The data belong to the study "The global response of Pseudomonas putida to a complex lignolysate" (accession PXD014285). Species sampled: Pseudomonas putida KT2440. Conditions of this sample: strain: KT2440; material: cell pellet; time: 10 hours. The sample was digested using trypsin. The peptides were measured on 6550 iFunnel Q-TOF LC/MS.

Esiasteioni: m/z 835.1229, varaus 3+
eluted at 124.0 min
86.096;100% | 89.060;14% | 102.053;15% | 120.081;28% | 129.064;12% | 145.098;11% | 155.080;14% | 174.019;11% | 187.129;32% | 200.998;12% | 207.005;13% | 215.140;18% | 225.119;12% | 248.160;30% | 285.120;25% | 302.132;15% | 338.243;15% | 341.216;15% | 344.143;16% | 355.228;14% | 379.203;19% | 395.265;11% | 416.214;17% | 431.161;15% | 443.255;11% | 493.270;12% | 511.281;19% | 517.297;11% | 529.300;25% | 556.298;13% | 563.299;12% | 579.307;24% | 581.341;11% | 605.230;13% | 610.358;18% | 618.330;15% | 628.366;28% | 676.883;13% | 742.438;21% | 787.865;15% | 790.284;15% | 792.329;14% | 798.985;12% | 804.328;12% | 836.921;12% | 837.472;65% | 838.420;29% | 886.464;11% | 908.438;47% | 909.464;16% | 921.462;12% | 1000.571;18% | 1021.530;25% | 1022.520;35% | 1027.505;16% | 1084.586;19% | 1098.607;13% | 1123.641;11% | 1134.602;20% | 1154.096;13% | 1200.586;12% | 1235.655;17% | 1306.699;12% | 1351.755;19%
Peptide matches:
1) AGSSLLVLIDDIATLLDDVSLMTK: 0.99
Intensity explained: 44%; Backbone bonds with an ion: 13 of 23; Species: Pseudomonas putida; Neutral mass: 2502.347 Da
Labelled peaks:
  248.160 y2
  379.203 y3
  579.307 y5
  908.438 y8
  1021.530 y9
  1134.602 y10
  1235.655 y11
  618.330 y11^2
  1306.699 y12
  129.064 b2
  416.214 b5
  529.300 b6
  628.366 b7
  1084.586 b11
  285.120 b4-H2O
  511.281 b6-H2O
  610.358 b7-H2O
  1351.755 b14-H2O
  215.140 internal TL
  302.132 internal DVS
  344.143 internal IDD
  86.096 L/I immonium